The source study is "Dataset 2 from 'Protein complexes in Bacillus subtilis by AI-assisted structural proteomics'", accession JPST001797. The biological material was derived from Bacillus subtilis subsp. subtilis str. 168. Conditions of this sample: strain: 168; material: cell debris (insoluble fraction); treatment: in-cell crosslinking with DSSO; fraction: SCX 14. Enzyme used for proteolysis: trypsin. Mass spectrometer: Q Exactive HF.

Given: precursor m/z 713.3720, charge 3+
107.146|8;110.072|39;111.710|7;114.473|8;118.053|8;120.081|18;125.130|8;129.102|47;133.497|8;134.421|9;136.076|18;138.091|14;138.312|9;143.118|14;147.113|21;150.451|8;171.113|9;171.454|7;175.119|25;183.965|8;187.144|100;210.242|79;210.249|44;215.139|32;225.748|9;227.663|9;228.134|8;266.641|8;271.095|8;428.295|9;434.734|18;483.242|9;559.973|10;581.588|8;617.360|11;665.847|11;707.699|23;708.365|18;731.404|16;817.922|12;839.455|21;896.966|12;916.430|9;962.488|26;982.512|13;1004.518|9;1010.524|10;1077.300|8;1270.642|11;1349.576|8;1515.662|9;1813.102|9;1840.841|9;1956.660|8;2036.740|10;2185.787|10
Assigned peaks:
m/z 175.119: y1
m/z 617.360: y5
m/z 731.404: y6
m/z 434.734: y7^2+
m/z 982.512: y8
m/z 839.455: y14^2+
m/z 896.966: y15^2+
m/z 962.488: y16^2+
m/z 215.139: b2
m/z 1270.642: b11
m/z 817.922: b14^2+
m/z 483.242: y8-NH3^2+
m/z 1010.524: y17-NH3^2+
m/z 187.144: a2
m/z 707.699: precursor-NH3^3+
m/z 228.134: internal LN
m/z 110.072: immonium H
Putative peptide: TLMDTRPDILNHNIETVR
Match confidence: 99%
Chemical formula: C90H152N28O30S
Precursor mass error: -0.4 ppm
Intensity explained: 42%
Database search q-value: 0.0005
Organism: Bacillus subtilis
Residues whose order the peaks leave open: T1-L2, T5-L10, E15-V17